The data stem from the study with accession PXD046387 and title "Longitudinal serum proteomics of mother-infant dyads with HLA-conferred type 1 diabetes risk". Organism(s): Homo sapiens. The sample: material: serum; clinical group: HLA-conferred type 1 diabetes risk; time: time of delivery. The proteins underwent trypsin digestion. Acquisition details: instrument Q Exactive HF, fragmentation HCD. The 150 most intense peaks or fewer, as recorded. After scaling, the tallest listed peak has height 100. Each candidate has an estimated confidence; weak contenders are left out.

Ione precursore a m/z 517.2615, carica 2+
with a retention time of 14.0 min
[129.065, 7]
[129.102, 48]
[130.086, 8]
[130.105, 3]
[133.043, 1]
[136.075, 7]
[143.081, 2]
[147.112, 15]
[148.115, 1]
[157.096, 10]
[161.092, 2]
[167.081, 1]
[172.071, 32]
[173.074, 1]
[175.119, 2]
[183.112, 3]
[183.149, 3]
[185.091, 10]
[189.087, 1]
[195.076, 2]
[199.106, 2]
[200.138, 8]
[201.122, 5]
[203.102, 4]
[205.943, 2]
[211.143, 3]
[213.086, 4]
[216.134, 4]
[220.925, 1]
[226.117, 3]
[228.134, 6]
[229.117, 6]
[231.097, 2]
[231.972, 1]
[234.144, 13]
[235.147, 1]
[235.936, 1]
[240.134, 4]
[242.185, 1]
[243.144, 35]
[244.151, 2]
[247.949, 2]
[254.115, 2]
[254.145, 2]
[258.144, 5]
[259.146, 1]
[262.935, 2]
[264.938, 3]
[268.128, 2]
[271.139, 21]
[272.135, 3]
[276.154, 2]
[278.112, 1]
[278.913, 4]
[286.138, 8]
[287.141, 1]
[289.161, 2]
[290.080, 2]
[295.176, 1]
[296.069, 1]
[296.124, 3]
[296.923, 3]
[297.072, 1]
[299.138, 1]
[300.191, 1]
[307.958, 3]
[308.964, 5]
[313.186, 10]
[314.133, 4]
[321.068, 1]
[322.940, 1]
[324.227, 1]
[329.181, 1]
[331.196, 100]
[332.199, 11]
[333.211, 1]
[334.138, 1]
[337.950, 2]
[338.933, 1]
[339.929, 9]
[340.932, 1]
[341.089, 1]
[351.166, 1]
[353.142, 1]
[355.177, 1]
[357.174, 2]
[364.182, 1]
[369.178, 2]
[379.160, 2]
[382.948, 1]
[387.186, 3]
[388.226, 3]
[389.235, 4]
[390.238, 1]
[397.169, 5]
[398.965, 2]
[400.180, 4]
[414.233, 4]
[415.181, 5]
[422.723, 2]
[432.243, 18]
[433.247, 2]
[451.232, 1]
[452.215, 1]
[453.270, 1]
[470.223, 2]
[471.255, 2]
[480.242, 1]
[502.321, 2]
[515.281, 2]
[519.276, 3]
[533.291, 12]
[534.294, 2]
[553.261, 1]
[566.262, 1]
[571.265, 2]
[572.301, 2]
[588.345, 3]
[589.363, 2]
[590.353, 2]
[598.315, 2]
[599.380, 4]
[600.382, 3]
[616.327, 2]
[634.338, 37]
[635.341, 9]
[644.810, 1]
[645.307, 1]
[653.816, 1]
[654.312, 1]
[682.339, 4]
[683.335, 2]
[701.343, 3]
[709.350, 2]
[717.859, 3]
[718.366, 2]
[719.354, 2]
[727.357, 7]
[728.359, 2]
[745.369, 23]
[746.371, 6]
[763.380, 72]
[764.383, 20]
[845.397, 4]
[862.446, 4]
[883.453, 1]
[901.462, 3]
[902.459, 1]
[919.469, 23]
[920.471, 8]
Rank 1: [Carbamyl]-AGVETTTPSK
Conf.: 90%
Not ruled out: none in contention
Molecular formula: C42H72N12O18
Cleavages seen: 9 of 9
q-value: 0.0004
Residues whose order the peaks leave open: none
Assignments: y1-18 (129.102) | y1-17 (130.086) | y1-18 isotope (130.105) | y1 (147.112) | y1 isotope (148.115) | internal GV (157.096) | internal PS-18 (167.081) | b2 (172.071) | b2 isotope (173.074) | internal PS (185.091) | internal TP (199.106) | internal VE-28 (201.122) | internal TT (203.102) | internal ET-18 (213.086) | y2-18 (216.134) | internal VE (229.117) | internal ET (231.097) | y2 (234.144) | y2 isotope (235.147) | a3 (243.144) | y5-18^2 (258.144) | internal GVE-18 (268.128) | b3 (271.139) | internal GVE (286.138) | internal GVE isotope (287.141) | y3-18 (313.186) | y3 (331.196) | y3 isotope (332.199) | internal GVET (387.186) | b4 (400.180) | y4-18 (414.233) | y8-18^2 (422.723) | y4 (432.243) | y4 isotope (433.247) | y9-18^2 (451.232) | y5-18 (515.281) | y5 (533.291) | y5 isotope (534.294) | y6-18 (616.327) | y6 (634.338) | y6 isotope (635.341) | y7-18 (745.369) | y7-18 isotope (746.371) | y7 (763.380) | y7 isotope (764.383) | y8 (862.446) | y9-18 (901.462) | y9-18 isotope (902.459) | y9 (919.469) | y9 isotope (920.471)